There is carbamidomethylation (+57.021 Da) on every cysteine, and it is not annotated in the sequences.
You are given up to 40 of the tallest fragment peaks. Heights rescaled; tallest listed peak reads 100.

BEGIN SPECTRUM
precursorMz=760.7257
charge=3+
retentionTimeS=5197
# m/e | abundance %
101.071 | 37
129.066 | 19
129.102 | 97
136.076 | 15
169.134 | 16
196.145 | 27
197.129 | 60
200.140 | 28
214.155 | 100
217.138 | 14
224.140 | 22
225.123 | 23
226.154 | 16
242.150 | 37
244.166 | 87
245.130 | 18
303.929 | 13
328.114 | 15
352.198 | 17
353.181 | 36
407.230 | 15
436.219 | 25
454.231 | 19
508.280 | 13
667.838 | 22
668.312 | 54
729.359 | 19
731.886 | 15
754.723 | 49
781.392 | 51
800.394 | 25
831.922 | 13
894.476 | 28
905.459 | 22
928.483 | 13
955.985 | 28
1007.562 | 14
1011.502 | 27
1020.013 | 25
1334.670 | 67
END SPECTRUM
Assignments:
a_1 101.071
y_1-H2O 129.102
Y immonium 136.076
internal-AK 200.140
a_2 214.155
b_2-H2O 224.140
b_2-NH3 225.123
y_2-H2O 226.154
b_2 242.150
y_2 244.166
internal-PDD 328.114
b_3-H2O 352.198
b_3-NH3 353.181
y_3 407.230
b_4-NH3 454.231
y_4 508.280
y_11++ 667.838
y_5 668.312
b_6-H2O 729.359
y_12++ 731.886
p-H2O+++ 754.723
y_6 781.392
b_7-H2O 800.394
y_14++ 831.922
y_7 894.476
y_15++ 905.459
b_8-H2O 928.483
y_16++ 955.985
y_8 1007.562
y_17-NH3++ 1011.502
y_17++ 1020.013
y_11 1334.670
ID: QIQTFEAKPDDLLICTYPK (prob. 0.99)
Modifications: only the fixed ones
Monoisotopic mass: 2279.1508 Da
Precursor mass error: +2.0 ppm
Intensity explained: 85%

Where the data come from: The sample is from Mus musculus. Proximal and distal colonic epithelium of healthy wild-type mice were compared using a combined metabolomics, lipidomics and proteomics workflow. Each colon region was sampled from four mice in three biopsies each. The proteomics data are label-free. The sample: genotype: wild type; health: healthy. The protein sample was treated with trypsin for digestion. The spectra come from Q Exactive HF-X, and fragmentation was by HCD.